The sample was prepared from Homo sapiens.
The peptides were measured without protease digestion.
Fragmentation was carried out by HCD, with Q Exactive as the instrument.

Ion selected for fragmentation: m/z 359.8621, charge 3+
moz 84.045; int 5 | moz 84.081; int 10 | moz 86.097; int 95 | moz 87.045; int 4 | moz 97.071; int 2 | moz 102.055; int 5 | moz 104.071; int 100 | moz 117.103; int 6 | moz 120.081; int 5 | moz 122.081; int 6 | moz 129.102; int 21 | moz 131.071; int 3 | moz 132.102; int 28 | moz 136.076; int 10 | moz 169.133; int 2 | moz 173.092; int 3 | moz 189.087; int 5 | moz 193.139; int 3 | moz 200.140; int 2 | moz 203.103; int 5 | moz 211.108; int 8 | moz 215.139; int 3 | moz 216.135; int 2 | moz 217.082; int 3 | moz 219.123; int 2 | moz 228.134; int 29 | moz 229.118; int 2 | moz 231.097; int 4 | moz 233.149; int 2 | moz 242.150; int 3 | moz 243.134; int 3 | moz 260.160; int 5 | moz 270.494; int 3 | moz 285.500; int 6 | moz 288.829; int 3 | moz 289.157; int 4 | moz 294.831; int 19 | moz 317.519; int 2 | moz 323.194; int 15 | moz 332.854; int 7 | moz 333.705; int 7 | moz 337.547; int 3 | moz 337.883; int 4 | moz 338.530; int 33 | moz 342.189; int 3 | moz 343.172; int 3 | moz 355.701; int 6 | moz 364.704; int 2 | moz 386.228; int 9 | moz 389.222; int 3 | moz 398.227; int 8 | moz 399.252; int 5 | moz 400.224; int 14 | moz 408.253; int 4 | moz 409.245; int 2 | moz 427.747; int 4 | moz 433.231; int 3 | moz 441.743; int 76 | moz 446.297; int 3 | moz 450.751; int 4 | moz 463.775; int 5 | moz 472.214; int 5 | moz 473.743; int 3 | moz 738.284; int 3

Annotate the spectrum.
ion	m/z
y1 +L	132.102
b2 +SE	217.082
b6(2+)	364.704
b7(2+) +A	400.224
b8(2+) +M(+15.99)	473.743
y2-CH4SO	215.139
b6-H2O(2+)	355.701
a2	189.087
parent-CH4SO(3+)	338.530
imm. E-H2O	84.045
imm. K-NH3	84.081
imm. L/I	86.097
imm. E	102.055

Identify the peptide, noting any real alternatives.
1) SERNKLAM(+15.99)L | highly likely

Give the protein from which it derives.
eIF5-mimic protein 2 (BZW1, Q7L1Q6), residues 145 to 153.

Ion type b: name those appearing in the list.
b2, b6, b7 and b8.

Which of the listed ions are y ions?
y1.

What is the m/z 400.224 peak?
It is b7(2+) at m/z 400.224: the first 7 residues (SERNKLA), charge 2+.